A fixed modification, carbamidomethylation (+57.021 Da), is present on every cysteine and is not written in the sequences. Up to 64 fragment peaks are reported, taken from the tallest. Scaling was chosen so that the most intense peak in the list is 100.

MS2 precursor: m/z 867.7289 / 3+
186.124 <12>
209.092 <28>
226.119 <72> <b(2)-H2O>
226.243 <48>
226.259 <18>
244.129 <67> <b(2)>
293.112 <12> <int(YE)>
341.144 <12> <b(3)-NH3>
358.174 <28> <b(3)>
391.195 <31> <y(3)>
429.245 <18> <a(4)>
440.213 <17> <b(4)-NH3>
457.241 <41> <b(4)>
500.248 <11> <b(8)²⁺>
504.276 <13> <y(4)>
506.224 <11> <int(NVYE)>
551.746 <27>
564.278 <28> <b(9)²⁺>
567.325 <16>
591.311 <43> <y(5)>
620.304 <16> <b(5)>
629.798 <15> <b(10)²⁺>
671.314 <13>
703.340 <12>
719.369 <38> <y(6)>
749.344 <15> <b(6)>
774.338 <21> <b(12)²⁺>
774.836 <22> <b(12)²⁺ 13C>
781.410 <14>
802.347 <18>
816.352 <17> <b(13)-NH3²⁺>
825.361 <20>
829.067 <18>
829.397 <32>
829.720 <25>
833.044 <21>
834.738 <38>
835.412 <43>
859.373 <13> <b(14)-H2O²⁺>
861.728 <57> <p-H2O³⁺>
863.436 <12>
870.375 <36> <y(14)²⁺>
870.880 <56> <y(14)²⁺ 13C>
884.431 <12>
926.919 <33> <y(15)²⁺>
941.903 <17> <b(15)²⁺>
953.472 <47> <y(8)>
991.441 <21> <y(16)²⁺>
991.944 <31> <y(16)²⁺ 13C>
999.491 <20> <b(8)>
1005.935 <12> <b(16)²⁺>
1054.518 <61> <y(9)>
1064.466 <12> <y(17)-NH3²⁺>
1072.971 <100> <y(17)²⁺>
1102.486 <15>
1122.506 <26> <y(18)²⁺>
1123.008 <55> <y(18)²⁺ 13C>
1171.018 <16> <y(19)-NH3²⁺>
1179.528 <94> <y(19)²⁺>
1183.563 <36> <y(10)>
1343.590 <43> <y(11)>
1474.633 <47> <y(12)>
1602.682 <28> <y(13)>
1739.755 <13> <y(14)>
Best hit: DKNVYEIHQMCETSFQSISER
Assignment confidence: confident
Calculated monoisotopic mass: 2600.1635 Da
Mass error: +0.5 ppm
Explained intensity: 76%
Bond coverage: 16 of 20
Neutral mass: 2600.165 Da
Order not shown by the fragments: D1-K2, S14-F15, S19-R21

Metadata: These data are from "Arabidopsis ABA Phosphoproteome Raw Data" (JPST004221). Sampled organism(s): Arabidopsis thaliana. The sample: strain: Col-0; genotype: wild type; material: shoot; treatment: abscisic acid (ABA); dose: 50 µM; time: 90 min; extract: phosphopeptide enrichment (HAMMOC). The digesting enzyme was trypsin. Tandem mass spectra were obtained on Q Exactive by means of HCD fragmentation.